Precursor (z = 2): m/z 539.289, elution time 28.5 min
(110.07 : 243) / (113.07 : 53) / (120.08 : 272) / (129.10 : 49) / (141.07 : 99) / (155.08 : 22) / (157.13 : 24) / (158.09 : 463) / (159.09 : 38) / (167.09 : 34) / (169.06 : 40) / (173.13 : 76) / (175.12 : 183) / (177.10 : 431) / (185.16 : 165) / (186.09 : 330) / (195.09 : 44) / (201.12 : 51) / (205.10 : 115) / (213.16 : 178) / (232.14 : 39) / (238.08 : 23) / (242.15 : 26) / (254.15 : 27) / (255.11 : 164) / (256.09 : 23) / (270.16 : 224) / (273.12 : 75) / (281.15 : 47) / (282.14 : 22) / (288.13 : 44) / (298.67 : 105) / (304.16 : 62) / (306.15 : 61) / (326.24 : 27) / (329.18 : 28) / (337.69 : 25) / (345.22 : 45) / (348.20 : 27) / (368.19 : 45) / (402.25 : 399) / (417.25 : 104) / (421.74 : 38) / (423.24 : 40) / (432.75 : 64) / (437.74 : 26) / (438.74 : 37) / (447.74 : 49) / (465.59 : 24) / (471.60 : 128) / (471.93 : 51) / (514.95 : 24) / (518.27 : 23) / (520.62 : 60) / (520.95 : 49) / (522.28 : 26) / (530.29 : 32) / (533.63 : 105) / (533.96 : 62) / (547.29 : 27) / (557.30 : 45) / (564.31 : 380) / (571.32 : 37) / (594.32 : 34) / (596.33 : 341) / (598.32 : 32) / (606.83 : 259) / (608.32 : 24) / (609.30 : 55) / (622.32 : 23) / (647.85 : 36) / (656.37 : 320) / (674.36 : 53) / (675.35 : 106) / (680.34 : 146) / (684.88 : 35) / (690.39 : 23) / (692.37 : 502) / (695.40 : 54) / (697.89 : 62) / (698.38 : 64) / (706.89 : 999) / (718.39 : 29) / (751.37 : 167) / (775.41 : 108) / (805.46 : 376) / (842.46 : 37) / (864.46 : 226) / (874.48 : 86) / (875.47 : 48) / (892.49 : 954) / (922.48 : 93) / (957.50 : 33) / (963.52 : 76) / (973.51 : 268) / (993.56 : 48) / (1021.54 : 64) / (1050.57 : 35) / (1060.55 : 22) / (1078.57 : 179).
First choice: NASLQFLER [firm, 99%]
Matched intensity: 37%
Bond coverage: 8 of 8
Protein match: Aspartyl protease (Amuc_0473, B2UNU1)
Residues: 165-173
Species: Akkermansia muciniphila
Fragment ions: 175.12 [y1 +R] | 304.16 [y2 +E] | 417.25 [y3 +L] | 564.31 [y4 +F] | 692.37 [y5 +Q] | 805.46 [y6 +L] | 892.49 [y7 +S] | 963.52 [y8 +A] | 186.09 [b2 +NA] | 273.12 [b3 +S] | 547.29 [y4-NH3] | 674.36 [y5-H2O] | 675.35 [y5-NH3] | 337.69 [y5-H2O 2+] | 874.48 [y7-H2O] | 437.74 [y7-H2O 2+] | 169.06 [b2-NH3] | 255.11 [b3-H2O] | 256.09 [b3-NH3] | 368.19 [b4-H2O] | 158.09 [a2] | 530.29 [precursor-H2O 2+] | 329.18 [int. SLQ] | 120.08 [imm(F)]

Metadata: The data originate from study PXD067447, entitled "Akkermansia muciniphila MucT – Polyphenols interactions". Species sampled: Akkermansia muciniphila ATCC BAA-835. Experimental condition: strain: MucT (ATCC BAA-835); material: cells; medium: basal medium; treatment: vehicle control; time: 12 h. The proteins were cleaved with trypsin. Acquisition details: instrument Orbitrap Exploris 480, fragmentation HCD.